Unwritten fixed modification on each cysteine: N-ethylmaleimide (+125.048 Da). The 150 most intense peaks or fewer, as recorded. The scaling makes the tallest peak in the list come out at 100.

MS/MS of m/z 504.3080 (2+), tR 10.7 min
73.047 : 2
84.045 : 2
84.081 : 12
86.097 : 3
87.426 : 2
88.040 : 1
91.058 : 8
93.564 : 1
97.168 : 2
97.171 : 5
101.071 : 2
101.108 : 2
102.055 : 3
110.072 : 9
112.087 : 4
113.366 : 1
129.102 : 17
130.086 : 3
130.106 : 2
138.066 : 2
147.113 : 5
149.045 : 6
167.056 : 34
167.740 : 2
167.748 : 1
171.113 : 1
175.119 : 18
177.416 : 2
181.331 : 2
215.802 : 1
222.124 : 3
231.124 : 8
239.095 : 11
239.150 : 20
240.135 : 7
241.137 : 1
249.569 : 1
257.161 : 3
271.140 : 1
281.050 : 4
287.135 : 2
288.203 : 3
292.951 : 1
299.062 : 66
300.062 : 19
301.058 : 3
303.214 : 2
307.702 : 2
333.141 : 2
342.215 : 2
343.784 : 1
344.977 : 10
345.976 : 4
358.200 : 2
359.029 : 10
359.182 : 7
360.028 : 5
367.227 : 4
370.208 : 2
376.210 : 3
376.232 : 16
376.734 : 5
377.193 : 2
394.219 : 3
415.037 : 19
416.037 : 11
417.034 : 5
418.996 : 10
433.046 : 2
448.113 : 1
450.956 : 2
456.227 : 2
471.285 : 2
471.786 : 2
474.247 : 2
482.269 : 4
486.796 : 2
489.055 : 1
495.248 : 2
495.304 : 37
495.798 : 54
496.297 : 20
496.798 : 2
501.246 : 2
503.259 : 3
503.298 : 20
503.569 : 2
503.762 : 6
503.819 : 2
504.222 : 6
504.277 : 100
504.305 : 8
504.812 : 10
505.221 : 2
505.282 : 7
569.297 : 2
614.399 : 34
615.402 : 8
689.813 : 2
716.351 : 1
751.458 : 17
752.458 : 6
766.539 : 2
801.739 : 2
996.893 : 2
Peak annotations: 84.045 (Q-NH3 immonium), 84.081 (K-NH3 immonium), 86.097 (L/I immonium), 101.071 (a(1)), 101.108 (K immonium), 110.072 (H immonium), 112.087 (R-NH3 immonium), 175.119 (y(1)), 239.150 (b(2)-H2O), 240.135 (b(2)-NH3), 241.137 (b(2)-NH3 M+1), 257.161 (b(2)), 303.214 (y(2)), 307.702 (y(5)^2+), 367.227 (y(6)-H2O^2+), 376.210 (b(3)-H2O), 376.232 (y(6)^2+), 376.734 (y(6)^2+ M+1), 377.193 (b(3)-NH3), 394.219 (b(3)), 474.247 (b(4)-NH3), 495.304 (parent-H2O^2+), 495.798 (parent-NH3^2+), 496.297 (parent-NH3^2+ M+1), 496.798 (parent-NH3^2+ M+2), 504.305 (parent^2+), 614.399 (y(5)), 615.402 (y(5) M+1), 751.458 (y(6)), 752.458 (y(6) M+1)
First choice: QKHPTLKR
How sure: very likely, 85%
Alternative assignments: something else (long shot, 15%)
Mods: none
Elemental formula: C44H78N16O11
Theoretical neutral mass: 1006.6036 Da
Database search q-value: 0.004
Source protein: UDP-glucose:glycoprotein glucosyltransferase (Uggt, Q09332)

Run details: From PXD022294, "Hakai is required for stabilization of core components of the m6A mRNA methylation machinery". The sample comes from Drosophila melanogaster. Conditions of this sample: strain: S2R+; material: cells; genotype: control knockdown (lacZ dsRNA). Proteins were subjected to digestion with trypsin. The spectra come from Q Exactive Plus, and fragmentation was by HCD.